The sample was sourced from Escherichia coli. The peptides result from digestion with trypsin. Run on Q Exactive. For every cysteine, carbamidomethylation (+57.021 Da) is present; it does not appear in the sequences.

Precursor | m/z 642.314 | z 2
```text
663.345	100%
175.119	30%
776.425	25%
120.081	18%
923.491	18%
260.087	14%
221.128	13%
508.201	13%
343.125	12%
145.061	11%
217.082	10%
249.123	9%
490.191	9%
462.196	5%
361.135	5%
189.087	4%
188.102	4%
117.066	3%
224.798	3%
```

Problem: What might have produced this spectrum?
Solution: SGDTFIPLYDR [0.99]

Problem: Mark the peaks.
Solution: y1 +R 175.119 | y5 663.345 | y6 +I 776.425 | y7 +F 923.491 | b2 +SG 145.061 | b3 +D 260.087 | b4 +T 361.135 | b5 +F 508.201 | b4-H2O 343.125 | b5-H2O 490.191 | a2 117.066 | internal DT-CO 189.087 | internal DT 217.082 | internal TF-CO 221.128 | internal TF 249.123 | immonium F 120.081

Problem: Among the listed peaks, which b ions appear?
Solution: b2, b3, b4 and b5.

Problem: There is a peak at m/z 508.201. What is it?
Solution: The peak at m/z 508.201 belongs to b5, i.e. the first 5 residues (SGDTF), charge 1+.

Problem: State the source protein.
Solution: N-acetylmuramoyl-L-alanine amidase AmiA (amiA, P36548), residues 107 to 117.